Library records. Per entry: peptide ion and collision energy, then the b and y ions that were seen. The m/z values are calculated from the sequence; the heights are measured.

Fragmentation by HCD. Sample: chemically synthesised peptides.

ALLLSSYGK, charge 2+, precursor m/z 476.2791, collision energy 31
147.113: 27 [y_1]
185.128: 73 [b_2]
204.134: 28 [y_2]
298.213: 22 [b_3]
367.198: 24 [y_3]
440.761: 1 [y_8²⁺]
454.230: 28 [y_4]
541.262: 89 [y_5]
654.346: 81 [y_6]
767.430: 100 [y_7]
880.514: 2 [y_8]

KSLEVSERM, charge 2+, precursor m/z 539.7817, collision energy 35
150.058: 2 [y_1]
216.134: 6 [b_2]
306.159: 8 [y_2]
329.218: 3 [b_3]
435.202: 2 [y_3]
458.261: 3 [b_4]
465.256: 4 [b_8²⁺]
522.234: 21 [y_4]
557.329: 2 [b_5]
621.302: 33 [y_5]
644.361: 1 [b_6]
750.345: 35 [y_6]
863.429: 50 [y_7]
950.461: 100 [y_8]

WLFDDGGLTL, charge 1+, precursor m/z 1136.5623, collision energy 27
233.150: 16 [y_2]
300.171: 100 [b_2]
447.239: 13 [b_3]
562.266: 30 [b_4]
575.304: 12 [y_6]
677.293: 38 [b_5]
690.330: 28 [y_7]
791.336: 61 [b_7]
837.399: 50 [y_8]
904.420: 65 [b_8]
1005.468: 38 [b_9]